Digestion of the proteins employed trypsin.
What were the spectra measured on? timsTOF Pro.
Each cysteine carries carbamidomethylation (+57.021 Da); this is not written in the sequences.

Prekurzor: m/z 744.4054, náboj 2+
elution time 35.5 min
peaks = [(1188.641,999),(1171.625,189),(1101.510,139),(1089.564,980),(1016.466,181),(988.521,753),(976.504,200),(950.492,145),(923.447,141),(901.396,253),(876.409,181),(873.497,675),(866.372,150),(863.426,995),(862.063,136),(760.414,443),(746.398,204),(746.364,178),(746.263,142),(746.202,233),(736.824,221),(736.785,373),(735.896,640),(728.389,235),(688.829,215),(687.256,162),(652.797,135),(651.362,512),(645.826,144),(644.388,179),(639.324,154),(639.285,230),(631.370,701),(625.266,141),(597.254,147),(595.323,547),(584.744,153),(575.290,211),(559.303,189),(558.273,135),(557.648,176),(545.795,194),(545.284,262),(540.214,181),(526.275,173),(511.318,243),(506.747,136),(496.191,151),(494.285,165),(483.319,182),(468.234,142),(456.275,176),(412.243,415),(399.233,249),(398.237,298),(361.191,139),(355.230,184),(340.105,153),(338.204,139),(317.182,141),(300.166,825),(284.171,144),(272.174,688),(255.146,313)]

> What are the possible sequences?
WLVTDIEGADLKK
Match confidence: very strong

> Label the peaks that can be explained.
[(272.174, "a2"), (300.166, "b2"), (399.233, "b3"), (545.284, "y10^2"), (631.370, "y6"), (651.362, "y12^2"), (728.389, "b6"), (735.896, "parent-NH3^2"), (760.414, "y7"), (873.497, "y8"), (988.521, "y9"), (1089.564, "y10"), (1171.625, "y11-NH3"), (1188.641, "y11")]

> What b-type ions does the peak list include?
b2, b3 and b6.